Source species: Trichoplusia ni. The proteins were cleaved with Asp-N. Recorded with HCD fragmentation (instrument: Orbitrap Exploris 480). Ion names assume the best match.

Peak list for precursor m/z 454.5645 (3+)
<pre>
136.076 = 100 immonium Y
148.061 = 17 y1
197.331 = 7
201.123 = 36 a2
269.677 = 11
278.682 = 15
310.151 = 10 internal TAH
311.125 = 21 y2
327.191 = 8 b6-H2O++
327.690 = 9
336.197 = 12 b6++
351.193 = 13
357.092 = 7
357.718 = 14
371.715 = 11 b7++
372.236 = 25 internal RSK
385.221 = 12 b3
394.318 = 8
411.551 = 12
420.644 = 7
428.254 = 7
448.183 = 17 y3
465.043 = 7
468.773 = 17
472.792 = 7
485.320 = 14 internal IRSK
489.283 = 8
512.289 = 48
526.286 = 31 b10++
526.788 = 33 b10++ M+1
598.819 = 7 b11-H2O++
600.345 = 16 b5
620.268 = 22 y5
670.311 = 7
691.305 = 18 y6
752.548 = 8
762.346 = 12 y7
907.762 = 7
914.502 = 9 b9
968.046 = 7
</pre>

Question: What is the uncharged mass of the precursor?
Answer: First m/z − 1.00728, then × 3: 1360.672 Da.

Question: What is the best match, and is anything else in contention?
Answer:
1. DIRSKAATAHYE: high

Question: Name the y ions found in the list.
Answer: y1, y2, y3, y5, y6 and y7.

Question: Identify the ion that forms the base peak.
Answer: m/z 136.076 is assigned as immonium Y, that is, the immonium ion of tyrosine.

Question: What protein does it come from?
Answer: glutathione transferase (LOC113497263, A0A7E5VWQ0), residues 98 to 109.